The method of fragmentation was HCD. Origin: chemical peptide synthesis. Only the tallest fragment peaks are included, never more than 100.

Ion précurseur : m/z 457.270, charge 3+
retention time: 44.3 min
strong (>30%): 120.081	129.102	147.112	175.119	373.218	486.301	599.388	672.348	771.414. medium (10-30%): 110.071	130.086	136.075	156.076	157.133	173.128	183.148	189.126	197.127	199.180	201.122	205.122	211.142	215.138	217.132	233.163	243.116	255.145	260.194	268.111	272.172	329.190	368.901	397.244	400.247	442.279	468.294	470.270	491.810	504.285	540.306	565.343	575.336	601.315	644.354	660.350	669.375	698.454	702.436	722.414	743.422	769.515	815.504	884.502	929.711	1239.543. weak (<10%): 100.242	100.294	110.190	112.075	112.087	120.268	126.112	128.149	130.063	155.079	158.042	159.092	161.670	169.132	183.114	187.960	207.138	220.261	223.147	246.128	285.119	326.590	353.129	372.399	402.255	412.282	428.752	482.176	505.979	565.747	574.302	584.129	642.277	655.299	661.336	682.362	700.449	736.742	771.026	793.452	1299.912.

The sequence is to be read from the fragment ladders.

The precursor m/z of 457.270 at charge 3+ translates to a neutral mass of 1368.788 Da.

y series, C-terminal residue first, counted from water plus a proton (19.018):
y1 175.119: +156.101 = R
y2 272.172: +97.053 = P
y3 373.218: +101.046 = T
y4 486.301: +113.083 = L/I
y5 599.388: +113.087 = L/I
y6 698.454: +99.066 = V
Mass difference, last y ion to MH+: 671.34 = a stretch that the mass alone does not identify

b series, N-terminal residue first, counted from a proton (1.007):
b? 470.270: +469.263 = a stretch that the mass alone does not identify
b? 601.315: +131.045 = M
b? 672.348: +71.033 = A
b? 771.414: +99.066 = V
b? 884.502: +113.088 = L/I

These steps get as far as <469.263>MAVLLTPR, leaving the gaps open. Mass does not tell L from I, so L stands for either.

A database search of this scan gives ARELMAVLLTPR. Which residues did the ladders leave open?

469.263 = AREL (calculated 469.265)
The peptide's calculated mass is 1368.791 Da.

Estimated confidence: near certain, 99%
Explained peaks:
| m/z | ion |
|---|---|
| 112.087 | Imm-R-NH3 |
| 175.119 | y(1)+ |
| 255.145 | y(2)-NH3+ |
| 272.172 | y(2)+ |
| 329.190 | a(3)+ |
| 373.218 | y(3)+ |
| 442.279 | a(4)+ |
| 468.294 | y(4)-H2O+ |
| 470.270 | b(4)+ |
| 486.301 | y(4)+ |
| 599.388 | y(5)+ |
| 601.315 | b(5)+ |
| 644.354 | a(6)+ |
| 672.348 | b(6)+ |
| 698.454 | y(6)+ |
| 743.422 | a(7)+ |
| 771.414 | b(7)+ |
| 884.502 | b(8)+ |